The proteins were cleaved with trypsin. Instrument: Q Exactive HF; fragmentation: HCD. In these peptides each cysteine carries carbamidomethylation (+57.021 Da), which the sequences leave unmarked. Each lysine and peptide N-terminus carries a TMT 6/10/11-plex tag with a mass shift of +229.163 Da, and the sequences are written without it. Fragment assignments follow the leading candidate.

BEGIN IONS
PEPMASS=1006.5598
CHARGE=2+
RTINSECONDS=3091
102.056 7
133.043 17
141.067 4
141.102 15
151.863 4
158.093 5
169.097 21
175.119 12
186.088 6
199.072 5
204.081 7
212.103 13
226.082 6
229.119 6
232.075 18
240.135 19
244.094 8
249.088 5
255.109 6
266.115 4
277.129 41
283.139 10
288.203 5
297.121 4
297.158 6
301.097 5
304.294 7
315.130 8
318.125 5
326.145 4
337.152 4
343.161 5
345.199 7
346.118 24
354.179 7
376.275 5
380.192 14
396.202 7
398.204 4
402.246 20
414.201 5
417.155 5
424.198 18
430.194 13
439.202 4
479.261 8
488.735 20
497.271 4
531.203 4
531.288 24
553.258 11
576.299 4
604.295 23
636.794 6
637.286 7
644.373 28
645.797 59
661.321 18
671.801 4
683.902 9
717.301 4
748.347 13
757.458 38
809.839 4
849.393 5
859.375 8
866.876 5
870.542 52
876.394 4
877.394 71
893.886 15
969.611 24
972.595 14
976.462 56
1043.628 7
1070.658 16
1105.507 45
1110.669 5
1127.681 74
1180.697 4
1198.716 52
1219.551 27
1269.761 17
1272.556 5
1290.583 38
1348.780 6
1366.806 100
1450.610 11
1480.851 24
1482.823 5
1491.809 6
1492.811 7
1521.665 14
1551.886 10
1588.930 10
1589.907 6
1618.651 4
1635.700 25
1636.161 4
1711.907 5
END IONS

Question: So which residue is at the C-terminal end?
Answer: The residue is arginine (R).

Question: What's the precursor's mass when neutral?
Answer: Mass (neutral) 2011.105 Da, computed as (m/z − 1.00728) × 2.

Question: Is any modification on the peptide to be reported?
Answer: None.

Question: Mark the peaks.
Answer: 175.119 y1; 288.203 y2; 402.246 y3; 531.288 y4; 644.373 y5; 757.458 y6; 870.542 y7; 969.611 y8; 1070.658 y9; 1127.681 y10; 1198.716 y11; 1269.761 y12; 1366.806 y13; 683.902 y13 2+; 1480.851 y14; 1551.886 y15; 1711.907 y16; 158.093 y1-NH3; 1180.697 y11-H2O; 240.135 int(PAA); 283.139 int(ANP); 297.158 int(PAAG); 346.118 int(CAN); 354.179 int(ANPA); 398.204 int(PAAGT); 497.271 int(PAAGTV); 102.056 imm. E; 133.043 imm. C(cam)

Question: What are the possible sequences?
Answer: ACANPAAGTVILLENLR
Certainty: almost certain, 99%
Next best: n/a

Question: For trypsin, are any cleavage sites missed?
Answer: No site was missed.

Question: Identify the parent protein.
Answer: Phosphoglycerate kinase 1 (Pgk1, P16617), residues 107 to 123.

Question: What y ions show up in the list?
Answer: y1, y2, y3, y4, y5, y6, y7, y8, y9, y10, y11, y12, y13, y14, y15 and y16.